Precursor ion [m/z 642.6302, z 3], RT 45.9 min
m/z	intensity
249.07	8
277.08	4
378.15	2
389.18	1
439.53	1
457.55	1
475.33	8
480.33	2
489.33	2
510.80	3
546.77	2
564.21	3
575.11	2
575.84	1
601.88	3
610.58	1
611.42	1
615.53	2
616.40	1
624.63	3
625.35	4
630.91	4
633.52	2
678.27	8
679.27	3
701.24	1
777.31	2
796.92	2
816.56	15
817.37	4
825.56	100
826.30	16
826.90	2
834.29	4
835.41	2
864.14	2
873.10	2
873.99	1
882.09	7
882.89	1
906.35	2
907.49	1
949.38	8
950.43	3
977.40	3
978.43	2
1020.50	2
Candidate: YLGGSHGSFAN[+0.9840]GVNWSSGK [very strong]
Matched intensity: 74%; Cleavages seen: 8 of 18; Precursor neutral mass: 1924.869 Da; Residues whose order the peaks leave open: Y1-L2, G4-F9, W15-K19
Marked peaks:
  564.21 y5
  678.27 y6
  777.31 y7
  834.29 y8
  949.38 y9
  475.33 y9^2+
  510.80 y10^2+
  796.92 y16^2+
  825.56 y17^2+
  277.08 b2
  906.35 b9
  977.40 b10
  546.77 b11^2+
  624.63 b13^2+
  816.56 y17-H2O^2+
  480.33 b10-H2O^2+
  249.07 a2
  679.27 y6 iso1
  835.41 y8 iso1
  907.49 b9 iso1
  950.43 y9 iso1
  978.43 b10 iso1

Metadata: The protein sample was treated with trypsin for digestion. Fragmentation was carried out by CID, with LTQ Orbitrap Velos as the instrument. Low-resolution MS/MS; allow 0.5 m/z on fragment masses.